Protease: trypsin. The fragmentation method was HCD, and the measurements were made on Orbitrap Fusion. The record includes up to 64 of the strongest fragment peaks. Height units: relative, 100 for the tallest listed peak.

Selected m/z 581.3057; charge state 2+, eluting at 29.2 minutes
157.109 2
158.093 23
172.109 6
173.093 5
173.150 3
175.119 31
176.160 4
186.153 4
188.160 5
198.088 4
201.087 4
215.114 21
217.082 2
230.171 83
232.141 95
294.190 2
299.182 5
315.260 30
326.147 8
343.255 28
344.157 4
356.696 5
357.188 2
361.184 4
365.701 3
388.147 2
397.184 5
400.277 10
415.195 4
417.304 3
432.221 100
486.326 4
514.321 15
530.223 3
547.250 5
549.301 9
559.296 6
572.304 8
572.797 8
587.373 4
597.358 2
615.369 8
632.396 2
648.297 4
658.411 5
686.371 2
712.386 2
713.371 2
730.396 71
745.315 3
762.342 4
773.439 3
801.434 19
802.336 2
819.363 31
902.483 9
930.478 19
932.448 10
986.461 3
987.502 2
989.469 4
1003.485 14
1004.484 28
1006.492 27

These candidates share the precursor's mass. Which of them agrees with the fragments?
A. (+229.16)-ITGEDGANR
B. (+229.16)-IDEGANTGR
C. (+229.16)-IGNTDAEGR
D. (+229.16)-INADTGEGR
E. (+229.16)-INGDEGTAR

Answer: C

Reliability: firm, 99%
Matched peaks: y1-H2O (157.109), y1-NH3 (158.093), int. AE-CO (173.093), y1 (175.119), int. AE (201.087), y2-NH3 (215.114), int. TD (217.082), whole tag (230.171), y2 (232.141), a1 (315.260), b1 (343.255), y3-NH3 (344.157), y3 (361.184), int. GNTD (388.147), b2 (400.277), y4-NH3 (415.195), y4 (432.221), a3 (486.326), b3 (514.321), y5-NH3 (530.223), y5 (547.250), p-H2O^2 (572.304), p-NH3^2 (572.797), a4 (587.373), b4-H2O (597.358), b4 (615.369), y6 (648.297), b5-H2O (712.386), b5-NH3 (713.371), b5 (730.396), y7-NH3 (745.315), y7 (762.342), a6 (773.439), b6 (801.434), y8-NH3 (802.336), y8 (819.363), a7 (902.483), b7 (930.478), b8 (987.502)